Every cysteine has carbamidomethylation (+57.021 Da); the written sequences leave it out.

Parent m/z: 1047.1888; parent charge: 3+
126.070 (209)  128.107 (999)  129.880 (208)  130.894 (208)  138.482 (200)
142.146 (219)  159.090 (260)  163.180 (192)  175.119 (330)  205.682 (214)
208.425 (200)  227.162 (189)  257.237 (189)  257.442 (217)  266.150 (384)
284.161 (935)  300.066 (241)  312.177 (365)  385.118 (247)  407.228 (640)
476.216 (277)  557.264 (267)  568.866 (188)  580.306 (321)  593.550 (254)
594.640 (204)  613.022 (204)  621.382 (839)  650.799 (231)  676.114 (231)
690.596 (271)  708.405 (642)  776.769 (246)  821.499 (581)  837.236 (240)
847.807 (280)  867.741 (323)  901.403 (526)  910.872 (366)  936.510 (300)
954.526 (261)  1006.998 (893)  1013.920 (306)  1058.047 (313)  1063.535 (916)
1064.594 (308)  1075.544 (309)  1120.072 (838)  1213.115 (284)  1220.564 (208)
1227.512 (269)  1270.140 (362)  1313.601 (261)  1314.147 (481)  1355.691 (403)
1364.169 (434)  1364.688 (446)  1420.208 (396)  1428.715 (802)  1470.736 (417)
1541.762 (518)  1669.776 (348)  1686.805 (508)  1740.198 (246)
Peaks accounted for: a1 at 128.107 | b2 at 284.161 | y19(2+) at 1063.535 | y18(2+) at 1006.998 | y5 at 621.382 | y20(2+) at 1120.072 | y25(2+) at 1428.715 | y6 at 708.405 | y7 at 821.499 | b7 at 901.403 | y14 at 1541.762 | y24(2+) at 1364.169 | b12 at 1470.736 | y12 at 1355.691 | y25-NH3(2+) at 1420.208 | b2-H2O at 266.150 | y2 at 312.177 | y22(2+) at 1270.140 | y1 at 175.119 | y9 at 1064.594 | y8 at 936.510 | y21(2+) at 1213.115 | imm W at 159.090
Proposed sequence: (ac)-LQETSNWLLSQQQADGSFQDLSPVIHR, 99%
Mods: acetylation on the N-terminus | Monoisotopic mass: 3138.5370 Da | Precursor mass error: +2.4 ppm | Bond coverage: 17 of 26 | From protein: Complement C4-B (C4B, P0C0L5) | Protein's organism: Homo sapiens | Measured neutral mass: 3138.545 Da

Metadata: The sample originates from Homo sapiens. Digestion: trypsin. The spectra were recorded with HCD fragmentation.